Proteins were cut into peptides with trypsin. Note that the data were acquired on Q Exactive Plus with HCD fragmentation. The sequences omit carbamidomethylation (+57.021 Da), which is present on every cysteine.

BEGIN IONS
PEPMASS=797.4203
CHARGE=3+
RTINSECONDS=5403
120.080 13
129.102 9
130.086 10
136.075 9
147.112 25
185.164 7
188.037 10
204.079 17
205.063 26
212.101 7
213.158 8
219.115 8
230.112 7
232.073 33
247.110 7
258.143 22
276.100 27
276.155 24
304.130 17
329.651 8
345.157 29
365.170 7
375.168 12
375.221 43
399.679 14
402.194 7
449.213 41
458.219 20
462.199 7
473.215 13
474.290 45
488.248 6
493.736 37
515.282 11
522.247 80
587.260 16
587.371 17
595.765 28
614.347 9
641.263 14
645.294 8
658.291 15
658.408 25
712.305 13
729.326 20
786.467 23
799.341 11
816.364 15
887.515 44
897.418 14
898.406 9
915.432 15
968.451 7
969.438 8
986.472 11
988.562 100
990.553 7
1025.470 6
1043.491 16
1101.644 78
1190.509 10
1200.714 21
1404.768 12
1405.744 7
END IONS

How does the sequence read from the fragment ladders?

For precursor m/z 797.4203 and charge 3+: neutral mass 2389.239 Da.

Beginning at water plus a proton (19.018), read the y ions from the C-terminus:
y1 147.112: +128.094 = K
y2 276.155: +129.043 = E
y3 375.221: +99.066 = V
y4 474.290: +99.069 = V
y5 587.371: +113.081 = L/I
y6 658.408: +71.037 = A
y7 786.467: +128.059 = Q
y8 887.515: +101.048 = T
y9 988.562: +101.047 = T
y10 1101.644: +113.082 = L/I
y11 1200.714: +99.070 = V
y13 1404.768: +204.054 = maybe G + M(+15.99); order not shown
Step from the last y ion to MH+: 985.48 = an unassigned stretch

b ladder (N-terminus first), start = proton (1.007):
b2 232.073: +231.066 = maybe A + C(+57.02); order not shown
b3 345.157: +113.084 = L/I
b4 473.215: +128.058 = Q
b5 587.260: +114.045 = N
b6 658.291: +71.031 = A
b7 729.326: +71.035 = A
b8 816.364: +87.038 = S
b9 915.432: +99.068 = V
b10 986.472: +71.040 = A
b11 1043.491: +57.019 = G

Between the cleavages of b 1043.491 and y 1200.714, by the precursor mass: 147.05 = M(+15.99)

Combined: [gap 231.066]LQNAASVAGM[+15.9949]VLTTQALVVEK. These steps give only the mass of each gap. I and L are not distinguished.

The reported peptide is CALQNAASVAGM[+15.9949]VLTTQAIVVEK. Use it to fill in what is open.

231.066 Da is C[+57.0215]A, whose residues add up to 231.068.
Whole peptide: calculated 2389.235 Da, measured 2389.239.

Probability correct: 0.99
Peak assignments: y1 (147.112); y2 (276.155); y3 (375.221); y4 (474.290); y5 (587.371); y6 (658.408); y7 (786.467); y8 (887.515); y9 (988.562); y10 (1101.644); y11 (1200.714); y13 (1404.768); b2 (232.073); b3 (345.157); b4 (473.215); b5 (587.260); b6 (658.291); b7 (729.326); b8 (816.364); b9 (915.432); b10 (986.472); b11 (1043.491); y1-H2O (129.102); y1-NH3 (130.086); y2-H2O (258.143); b6-NH3 (641.263); b7-NH3 (712.305); b8-NH3 (799.341); b9-H2O (897.418); b9-NH3 (898.406); b10-H2O (968.451); b10-NH3 (969.438); b11-H2O (1025.470); a2 (204.079); int. VL-CO (185.164); int. GM[+15.9949] (205.063); int. TQ-H2O (212.101); int. VL (213.158); int. M[+15.9949]V-CO (219.115); int. TQ (230.112); int. M[+15.9949]V (247.110); int. AGM[+15.9949] (276.100); int. GM[+15.9949]V (304.130); int. VAGM[+15.9949] (375.168); int. TTQA (402.194)